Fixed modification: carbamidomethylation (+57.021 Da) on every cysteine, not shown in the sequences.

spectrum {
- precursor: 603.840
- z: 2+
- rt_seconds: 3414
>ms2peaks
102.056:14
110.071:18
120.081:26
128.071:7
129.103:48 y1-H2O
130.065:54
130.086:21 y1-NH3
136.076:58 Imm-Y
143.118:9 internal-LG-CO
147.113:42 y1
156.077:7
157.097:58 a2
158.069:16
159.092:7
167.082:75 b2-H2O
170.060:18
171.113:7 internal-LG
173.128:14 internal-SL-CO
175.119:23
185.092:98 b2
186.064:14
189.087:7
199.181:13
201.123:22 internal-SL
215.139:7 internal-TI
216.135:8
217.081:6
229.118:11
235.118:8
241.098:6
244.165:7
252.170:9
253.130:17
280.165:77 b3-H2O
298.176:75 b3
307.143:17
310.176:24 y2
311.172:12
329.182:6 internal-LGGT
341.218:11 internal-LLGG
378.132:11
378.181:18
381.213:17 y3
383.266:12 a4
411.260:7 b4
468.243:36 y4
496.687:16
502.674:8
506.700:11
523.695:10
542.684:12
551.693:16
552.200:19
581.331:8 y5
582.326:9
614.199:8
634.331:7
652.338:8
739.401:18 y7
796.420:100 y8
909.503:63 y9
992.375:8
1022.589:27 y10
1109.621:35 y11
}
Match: PSLLGGTISAYK
Match confidence: 99%
Modified residues: none; Chemical formula: C55H91N13O17; Matched intensity: 67%; Bonds covered: 10 of 11; Neutral mass: 1205.665 Da

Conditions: Species: Homo sapiens. Experimental condition: material: liver tissue; method: LC-MS/MS, Q Exactive HF. Fragmentation method: HCD.